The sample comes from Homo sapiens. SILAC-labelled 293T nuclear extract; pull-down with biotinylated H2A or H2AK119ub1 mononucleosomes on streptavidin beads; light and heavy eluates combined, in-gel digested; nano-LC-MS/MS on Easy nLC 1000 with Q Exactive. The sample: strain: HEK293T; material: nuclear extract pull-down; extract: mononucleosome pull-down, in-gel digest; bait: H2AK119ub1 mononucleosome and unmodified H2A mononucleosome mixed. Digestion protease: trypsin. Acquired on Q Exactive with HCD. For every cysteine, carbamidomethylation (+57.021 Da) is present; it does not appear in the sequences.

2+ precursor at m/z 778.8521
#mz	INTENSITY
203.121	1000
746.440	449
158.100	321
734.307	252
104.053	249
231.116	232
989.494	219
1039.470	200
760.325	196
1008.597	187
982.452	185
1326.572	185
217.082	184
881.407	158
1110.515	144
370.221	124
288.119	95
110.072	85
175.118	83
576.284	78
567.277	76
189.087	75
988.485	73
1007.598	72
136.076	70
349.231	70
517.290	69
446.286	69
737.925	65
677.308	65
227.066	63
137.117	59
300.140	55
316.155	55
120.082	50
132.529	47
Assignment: MVSEAGTGFCFNTK[Label:13C(6)15N(2)], firm, 99%
PTMs: a heavy SILAC label on K14
Precursor mass error: +0.4 ppm
Share of listed intensity explained: 55%
From protein: Large ribosomal subunit protein bL33m (MRPL33, O75394)
Protein's organism: Homo sapiens
Order not fixed by the main ion series: M1-V2, S3-E4, G8-F9, N12-K14
Fragment ions: 104.05 is imm M, 120.08 is imm F, 137.12 is y1-H2O, 189.09 is int(SE-CO), 203.12 is a2, 217.08 is int(SE), 231.12 is b2, 288.12 is int(SEA), 300.14 is b3-H2O, 370.22 is y3, 517.29 is y4, 677.31 is y5, 881.41 is y7, 982.45 is y8, 1039.47 is y9, 1110.52 is y10, 1326.57 is y12